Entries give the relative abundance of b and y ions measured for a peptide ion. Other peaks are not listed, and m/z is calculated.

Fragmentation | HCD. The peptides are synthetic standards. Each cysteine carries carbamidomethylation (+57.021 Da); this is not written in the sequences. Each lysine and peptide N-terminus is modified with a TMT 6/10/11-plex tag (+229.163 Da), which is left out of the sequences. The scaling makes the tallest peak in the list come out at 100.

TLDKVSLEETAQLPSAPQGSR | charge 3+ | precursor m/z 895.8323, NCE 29
175.119 5 y1
319.172 2 y3
331.218 3 b1
400.206 7 y8^2
444.302 2 b2
456.749 1 y9^2
458.797 5 b4^2
508.331 8 b5^2
544.284 16 y5
551.847 11 b6^2
559.329 17 b3
608.389 9 b7^2
615.321 4 y6
672.911 22 b8^2
702.353 7 y7
737.432 30 b9^2
787.956 30 b10^2
799.406 100 y8
823.474 31 b11^2
887.504 69 b12^2
912.490 22 y9
944.046 33 b13^2
1015.655 3 b5
1036.088 1 b15^2
1040.548 14 y10
1064.084 14 y18^2
1071.607 2 b16^2
1102.687 1 b6
1111.585 13 y11
1121.597 2 y19^2
1178.140 2 y20^2
1212.633 11 y12
1256.189 6 b20^2
1341.676 8 y13
1344.814 2 b8
1470.718 6 y14
1473.856 3 b9
1574.904 1 b10
1583.802 3 y15
1645.941 2 b11
1670.834 5 y16
1769.903 1 y17
1774.000 3 b12

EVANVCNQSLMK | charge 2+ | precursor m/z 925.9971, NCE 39
359.213 100 b1
376.276 55 y1
458.281 60 b2
507.316 43 y2
529.318 50 b3
620.400 19 y3
643.361 80 b4
707.432 29 y4
742.430 30 b5
835.491 12 y5
902.460 14 b6
949.534 14 y6
1016.503 13 b7
1109.564 20 y7
1144.562 8 b8
1208.633 10 y8
1231.594 7 b9
1322.676 7 y9
1344.678 4 b10
1393.713 10 y10
1475.718 4 b11
1492.781 4 y11

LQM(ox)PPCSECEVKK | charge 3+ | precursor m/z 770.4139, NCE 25
343.254 27 b1
367.270 7 y2^2
376.276 18 y1
416.805 21 y3^2
471.313 23 b2
481.326 4 y4^2
561.341 32 y5^2
618.348 42 b3
669.379 6 y7^2
733.534 9 y2
797.920 11 y9^2
846.447 100 y10^2
919.964 22 y11^2
967.483 17 b12^2
983.994 28 y12^2
1121.675 5 y5
1188.559 12 b8
1477.632 7 b10

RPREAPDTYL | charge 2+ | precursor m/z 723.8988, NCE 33
295.165 2 y2
386.271 9 b1
420.256 3 b5^2
468.782 1 b6^2
526.296 100 b7^2
576.820 4 b8^2
608.293 3 y5
639.425 3 b3
658.351 9 b9^2
679.330 3 y6
768.468 2 b4
839.505 2 b5
1061.526 8 y9

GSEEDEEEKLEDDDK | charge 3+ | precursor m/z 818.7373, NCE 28
287.192 7 b1
376.276 100 y1
491.303 62 y2
503.266 14 b3
606.330 49 y3
660.874 40 y7^2
721.357 17 y4
725.396 33 y8^2
746.364 42 b9^2
747.336 64 b5
789.917 21 y9^2
802.906 32 b10^2
850.399 23 y5
854.438 90 y10^2
867.428 32 b11^2
876.378 9 b6
911.952 11 y11^2
924.941 91 b12^2
963.483 13 y6
976.473 17 y12^2
982.455 66 b13^2
1005.421 15 b7
1039.968 89 b14^2
1040.994 22 y13^2
1134.464 9 b8

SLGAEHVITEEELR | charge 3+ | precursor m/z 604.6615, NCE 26
175.119 4 y1
288.203 11 y2
412.727 100 b6^2
462.261 74 b7^2
518.803 29 b8^2
546.288 4 y4
558.345 3 b4
563.299 9 y9^2
569.327 7 b9^2
633.848 4 b10^2
675.331 8 y5
687.387 26 b5
698.370 6 b11^2
762.891 18 b12^2
776.378 31 y6
824.446 5 b6
889.463 59 y7
988.531 18 y8